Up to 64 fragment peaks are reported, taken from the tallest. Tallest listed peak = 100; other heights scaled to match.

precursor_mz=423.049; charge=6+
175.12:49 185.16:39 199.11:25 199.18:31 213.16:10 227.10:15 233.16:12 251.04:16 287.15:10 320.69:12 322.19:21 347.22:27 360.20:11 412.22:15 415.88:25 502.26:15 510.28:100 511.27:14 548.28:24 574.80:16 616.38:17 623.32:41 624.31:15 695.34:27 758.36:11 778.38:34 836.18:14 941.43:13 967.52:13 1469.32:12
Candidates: {"TLHGTGGPGYFLSPEPNDRPHKR": "fairly confident, 90%"}
Molecular formula: C112H169N35O33 | Calculated mass: 2532.2622 Da | Intensity explained: 38% | Bonds covered: 7 of 22 | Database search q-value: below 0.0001 | From protein: Peptidyl-prolyl cis-trans isomerase (ppiC, A0A0K2GG93) | Residues: 88-110 | Taxon: Nitrospira moscoviensis | Neutral mass: 2532.250 Da | Stretches of unproven order: T1-G7, P8-G9, F11-S13, E15-D18, R19-K22
Matched peaks: y1 at 175.12, y5^2 at 347.22, y9^2 at 574.80, y10^2 at 623.32, y10^3 at 415.88, b7 at 624.31, b9 at 778.38, b10 at 941.43, int. PE-CO at 199.11, int. PE at 227.10

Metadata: The sample material stems from Nitrospira moscoviensis. Recorded for this sample: run type: fraction series; strain: M-1; genome: NZ_CP011801.1; material: cells; medium: NOB mineral salts medium with nitrite; setting: membrane bioreactor, steady state; extract: soluble protein fraction, high pH reversed-phase fractionated; fraction: high pH fraction 6. Protease for the digest: trypsin. What were the spectra measured on? Q Exactive.